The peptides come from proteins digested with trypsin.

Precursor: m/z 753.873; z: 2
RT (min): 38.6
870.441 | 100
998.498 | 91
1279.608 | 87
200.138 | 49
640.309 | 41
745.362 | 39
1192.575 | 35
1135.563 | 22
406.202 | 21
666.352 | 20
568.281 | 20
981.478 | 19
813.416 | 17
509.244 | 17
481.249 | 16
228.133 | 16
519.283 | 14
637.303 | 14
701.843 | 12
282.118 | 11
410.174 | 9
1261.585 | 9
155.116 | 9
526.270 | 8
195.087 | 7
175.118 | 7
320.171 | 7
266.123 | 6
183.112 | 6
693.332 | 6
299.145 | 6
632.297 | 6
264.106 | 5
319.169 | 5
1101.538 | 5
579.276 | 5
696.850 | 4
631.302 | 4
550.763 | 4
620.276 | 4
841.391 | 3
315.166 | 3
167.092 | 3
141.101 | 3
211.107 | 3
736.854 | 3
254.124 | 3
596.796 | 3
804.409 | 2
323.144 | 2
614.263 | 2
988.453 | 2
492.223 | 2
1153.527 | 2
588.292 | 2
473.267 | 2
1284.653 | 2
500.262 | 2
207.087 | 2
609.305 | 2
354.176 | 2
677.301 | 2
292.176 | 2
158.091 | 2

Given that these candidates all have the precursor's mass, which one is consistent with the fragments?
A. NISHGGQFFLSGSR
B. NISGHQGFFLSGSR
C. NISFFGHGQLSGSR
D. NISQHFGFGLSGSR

Result: B, NISGHQGFFLSGSR. Looking at matched b and y ions, we get 18 for A, 22 for B, 14 for C and 13 for D.

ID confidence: 99%
Fragment annotation: y1-NH3+ 158.09; GH-CO internal 167.09; y1+ 175.12; GH internal 195.09; a2+ 200.14; b2-NH3+ 211.11; b2+ 228.13; SGH-H2O internal 264.11; HQ internal 266.12; SGH internal 282.12; b3+ 315.17; y3+ 319.17; GHQ internal 323.14; b4-H2O+ 354.18; y4+ 406.20; SGHQ internal 410.17; a5+ 481.25; b5-NH3+ 492.22; b5+ 509.24; y5+ 519.28; y10++ 568.28; y11++ 596.80; a6+ 609.31; b6-NH3+ 620.28; y12-H2O++ 631.30; b6+ 637.30; y12++ 640.31; y6+ 666.35; b7-NH3+ 677.30; y13++ 696.85; parent-NH3++ 745.36; y7+ 813.42; b8+ 841.39; y8+ 870.44; y9-NH3+ 981.48; b9+ 988.45; y9+ 998.50; b10+ 1101.54; y10+ 1135.56; y11+ 1192.58; y12-H2O+ 1261.59; y12+ 1279.61